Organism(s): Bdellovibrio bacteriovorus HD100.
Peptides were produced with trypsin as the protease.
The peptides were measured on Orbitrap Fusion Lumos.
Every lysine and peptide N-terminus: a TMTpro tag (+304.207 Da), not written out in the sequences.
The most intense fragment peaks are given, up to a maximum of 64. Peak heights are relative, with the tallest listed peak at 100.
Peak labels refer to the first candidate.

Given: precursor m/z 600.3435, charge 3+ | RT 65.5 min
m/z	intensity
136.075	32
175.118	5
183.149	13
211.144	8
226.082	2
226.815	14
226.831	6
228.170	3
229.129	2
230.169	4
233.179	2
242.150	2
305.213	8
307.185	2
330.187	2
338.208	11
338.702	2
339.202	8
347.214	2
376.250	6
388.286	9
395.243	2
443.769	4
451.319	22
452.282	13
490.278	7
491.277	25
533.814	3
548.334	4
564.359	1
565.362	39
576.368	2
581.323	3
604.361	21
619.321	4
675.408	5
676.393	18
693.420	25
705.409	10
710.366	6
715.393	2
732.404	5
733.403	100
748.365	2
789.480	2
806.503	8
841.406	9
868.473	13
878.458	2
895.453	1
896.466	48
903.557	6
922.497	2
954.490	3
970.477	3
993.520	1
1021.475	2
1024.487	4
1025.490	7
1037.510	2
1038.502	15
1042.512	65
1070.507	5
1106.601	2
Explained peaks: [(451.319, "y1 +K"), (565.362, "y2 +N"), (693.420, "y3 +Q"), (347.214, "y3^2+"), (806.503, "y4 +L"), (903.557, "y5 +P"), (452.282, "y5^2+"), (533.814, "y6^2+ +Y"), (376.250, "b1 +A"), (491.277, "b2 +D"), (604.361, "b3 +L"), (733.403, "b4 +E"), (896.466, "b5 +Y"), (993.520, "b6 +P"), (1106.601, "b7 +L"), (548.334, "y2-NH3"), (675.408, "y3-H2O"), (676.393, "y3-NH3"), (338.702, "y3-NH3^2+"), (789.480, "y4-NH3"), (395.243, "y4-NH3^2+"), (443.769, "y5-NH3^2+"), (715.393, "b4-H2O"), (878.458, "b5-H2O"), (576.368, "a3"), (705.409, "a4"), (868.473, "a5"), (183.149, "PL-CO internal"), (211.144, "PL internal"), (242.150, "LQ internal"), (339.202, "PLQ internal"), (136.075, "immonium Y"), (305.213, "cleaved tag")]
Match: ADLEYPLQNK, 0.99
Formula: C69[13C]14H133N15[15N]4O24; Error: -2.0 ppm; Intensity explained: 69%; Backbone bonds with an ion: 9 of 9; From protein: Asparagine--tRNA ligase (asnS, Q6MP15); Stretches of unproven order: none